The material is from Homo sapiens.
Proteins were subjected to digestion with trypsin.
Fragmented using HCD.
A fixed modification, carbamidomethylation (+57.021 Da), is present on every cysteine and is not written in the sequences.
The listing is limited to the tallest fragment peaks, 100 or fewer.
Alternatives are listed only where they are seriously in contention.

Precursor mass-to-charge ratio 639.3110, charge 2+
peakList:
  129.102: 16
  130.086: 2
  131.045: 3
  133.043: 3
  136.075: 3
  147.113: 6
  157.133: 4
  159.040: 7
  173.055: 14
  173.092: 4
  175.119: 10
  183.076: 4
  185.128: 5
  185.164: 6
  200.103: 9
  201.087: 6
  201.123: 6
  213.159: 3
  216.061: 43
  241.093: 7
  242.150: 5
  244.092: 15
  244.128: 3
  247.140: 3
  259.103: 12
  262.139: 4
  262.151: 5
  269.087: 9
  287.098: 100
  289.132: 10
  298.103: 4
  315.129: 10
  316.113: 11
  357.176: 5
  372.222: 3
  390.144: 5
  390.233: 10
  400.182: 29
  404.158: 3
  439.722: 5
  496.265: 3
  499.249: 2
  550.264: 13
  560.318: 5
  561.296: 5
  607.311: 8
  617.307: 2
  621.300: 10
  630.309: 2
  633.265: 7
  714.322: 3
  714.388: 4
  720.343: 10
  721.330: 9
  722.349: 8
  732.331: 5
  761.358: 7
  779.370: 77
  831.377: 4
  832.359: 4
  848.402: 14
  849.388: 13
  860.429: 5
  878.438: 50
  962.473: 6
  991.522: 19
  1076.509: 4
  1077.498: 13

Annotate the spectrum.
y1+ +K (147.113), y2+ +D (262.139), y3+ +K (390.233), y4+ +C (550.264), y5+ +A (621.300), y6+ +T (722.349), y7+ +G (779.370), y8+ +V (878.438), y8++ (439.722), y9+ +L (991.522), y9++ (496.265), b1+ +[+43.0058]-D (159.040), b2+ +G (216.061), b3+ +A (287.098), b4+ +L (400.182), b5+ +V (499.249), y1-H2O+ (129.102), y1-NH3+ (130.086), y2-H2O+ (244.128), y3-H2O+ (372.222), y7-H2O+ (761.358), y8-H2O+ (860.429), b3-H2O+ (269.087), a1+ (131.045), a3+ (259.103), parent-H2O++ (630.309), internal AL-CO (157.133), internal TA (173.092), internal AL (185.128), internal LV-CO (185.164), internal LV (213.159), internal GAL (242.150), internal CK (289.132), internal GTAC (390.144), internal CKD (404.158), C(cam) immonium (133.043)

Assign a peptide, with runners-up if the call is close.
[+43.0058]-DGALVGTACKDK
Chance of being right: 0.99
Runners-up: -

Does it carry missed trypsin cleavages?
1 (after K10).

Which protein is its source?
Coronin-7 (CORO7, P57737), residues 179 to 190.

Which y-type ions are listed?
y1, y2, y3, y4, y5, y6, y7, y8 and y9.

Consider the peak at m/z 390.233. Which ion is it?
The ion observed at m/z 390.233 is y3+. It represents the last 3 residues (KDK), charge 1+.